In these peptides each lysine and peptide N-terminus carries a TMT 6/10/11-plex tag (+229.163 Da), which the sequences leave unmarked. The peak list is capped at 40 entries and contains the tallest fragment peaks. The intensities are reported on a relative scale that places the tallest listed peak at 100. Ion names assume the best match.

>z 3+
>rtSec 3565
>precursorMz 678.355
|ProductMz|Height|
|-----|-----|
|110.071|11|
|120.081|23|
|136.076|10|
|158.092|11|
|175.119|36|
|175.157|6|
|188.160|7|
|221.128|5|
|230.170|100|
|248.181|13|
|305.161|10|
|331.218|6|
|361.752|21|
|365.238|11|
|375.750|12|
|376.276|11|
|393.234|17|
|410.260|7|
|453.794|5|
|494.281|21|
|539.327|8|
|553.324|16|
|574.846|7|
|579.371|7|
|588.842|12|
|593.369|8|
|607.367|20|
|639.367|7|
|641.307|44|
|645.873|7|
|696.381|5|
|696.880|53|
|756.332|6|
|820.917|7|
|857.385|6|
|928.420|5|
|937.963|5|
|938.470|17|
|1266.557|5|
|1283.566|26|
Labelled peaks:
* 175.119 = y1
* 641.307 = y5
* 756.332 = y6
* 857.385 = y7
* 928.420 = y8
* 1283.566 = y12
* 820.917 = y13 2+
* 393.234 = b1
* 375.750 = b2 2+
* 553.324 = b6 2+
* 588.842 = b7 2+
* 639.367 = b8 2+
* 696.880 = b9 2+
* 158.092 = y1-NH3
* 305.161 = y2-NH3
* 365.238 = a1
* 120.081 = Imm-F
* 136.076 = Imm-Y
* 230.170 = tag ion
First choice: YKPSGNATDMSTFR (99%)
Mods: only the fixed ones
Calculated monoisotopic mass: 2032.0454 Da
Matched intensity: 67%
Protein: Intraflagellar transport protein 81 homolog (IFT81, Q8WYA0)
Species: Homo sapiens
Neutral mass: 2032.043 Da
Order not shown by the fragments: P3-N6, M10-F13

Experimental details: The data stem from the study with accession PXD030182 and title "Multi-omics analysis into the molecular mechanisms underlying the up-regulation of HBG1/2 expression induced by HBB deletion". The sample was prepared from Homo sapiens. Experimental condition: strain: HUDEP2; material: cells; mixed conditions: wild type and HBB knockout. Enzyme used for proteolysis: trypsin. Acquired on LTQ Orbitrap with HCD.